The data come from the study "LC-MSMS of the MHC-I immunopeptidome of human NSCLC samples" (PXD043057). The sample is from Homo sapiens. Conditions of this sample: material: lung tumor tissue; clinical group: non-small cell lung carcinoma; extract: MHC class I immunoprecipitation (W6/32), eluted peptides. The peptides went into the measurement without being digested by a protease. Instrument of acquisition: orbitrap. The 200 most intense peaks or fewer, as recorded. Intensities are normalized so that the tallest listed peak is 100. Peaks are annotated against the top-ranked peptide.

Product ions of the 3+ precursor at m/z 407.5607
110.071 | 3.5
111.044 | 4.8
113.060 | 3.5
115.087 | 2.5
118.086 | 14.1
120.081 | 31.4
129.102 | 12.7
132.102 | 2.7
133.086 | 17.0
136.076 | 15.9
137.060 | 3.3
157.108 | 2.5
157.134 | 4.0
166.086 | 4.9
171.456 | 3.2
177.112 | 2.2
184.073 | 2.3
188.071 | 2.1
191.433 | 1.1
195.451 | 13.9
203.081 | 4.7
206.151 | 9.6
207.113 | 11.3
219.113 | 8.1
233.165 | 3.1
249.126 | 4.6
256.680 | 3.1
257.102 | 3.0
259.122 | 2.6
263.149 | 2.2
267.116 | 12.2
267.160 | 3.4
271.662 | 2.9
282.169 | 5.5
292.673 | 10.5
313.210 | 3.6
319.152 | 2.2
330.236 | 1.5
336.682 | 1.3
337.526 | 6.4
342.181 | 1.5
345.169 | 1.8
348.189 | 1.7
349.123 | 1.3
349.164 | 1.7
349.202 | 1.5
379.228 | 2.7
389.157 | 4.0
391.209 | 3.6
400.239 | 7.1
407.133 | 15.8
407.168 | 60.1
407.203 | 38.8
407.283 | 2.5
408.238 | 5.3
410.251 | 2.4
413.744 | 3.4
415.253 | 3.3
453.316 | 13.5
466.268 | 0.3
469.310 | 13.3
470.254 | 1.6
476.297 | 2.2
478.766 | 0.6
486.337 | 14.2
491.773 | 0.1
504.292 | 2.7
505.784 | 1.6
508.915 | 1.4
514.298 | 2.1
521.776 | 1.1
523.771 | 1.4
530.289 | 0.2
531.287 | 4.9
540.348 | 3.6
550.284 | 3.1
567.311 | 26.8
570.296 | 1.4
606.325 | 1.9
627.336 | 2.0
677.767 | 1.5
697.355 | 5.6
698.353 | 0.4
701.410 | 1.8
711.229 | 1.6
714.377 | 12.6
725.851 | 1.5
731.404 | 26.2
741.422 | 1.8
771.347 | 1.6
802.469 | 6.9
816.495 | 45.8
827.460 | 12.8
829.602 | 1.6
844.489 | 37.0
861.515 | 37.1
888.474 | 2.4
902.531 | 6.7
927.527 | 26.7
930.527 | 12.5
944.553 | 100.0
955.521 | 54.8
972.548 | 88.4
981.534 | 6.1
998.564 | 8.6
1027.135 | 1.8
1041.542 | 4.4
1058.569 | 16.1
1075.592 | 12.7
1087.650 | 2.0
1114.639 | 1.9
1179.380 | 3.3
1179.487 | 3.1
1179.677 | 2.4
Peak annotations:
118.086,y_1
120.081,F immonium
157.108,b_2 2+
249.126,y_2
292.673,b_4 2+
313.210,b_2
413.744,b_6-H2O 2+
469.310,b_3
567.311,b_4-NH3
714.377,b_5-NH3
731.404,b_5
816.495,a_6
827.460,b_6-NH3
844.489,b_6
944.553,a_7
955.521,b_7-NH3
972.548,b_7
Candidate peptides:
1. RRRDFLQMV - 0.99
PTMs: none
Formula: C52H89N19O13S
Error: -0.4 ppm
Explained intensity: 46%
Cleavages seen: 7 of 8
Source protein: Thromboxane-A synthase (TBXAS1, P24557)
Protein positions: 274-282
Observed mass: 1219.660 Da
Order not shown by the fragments: none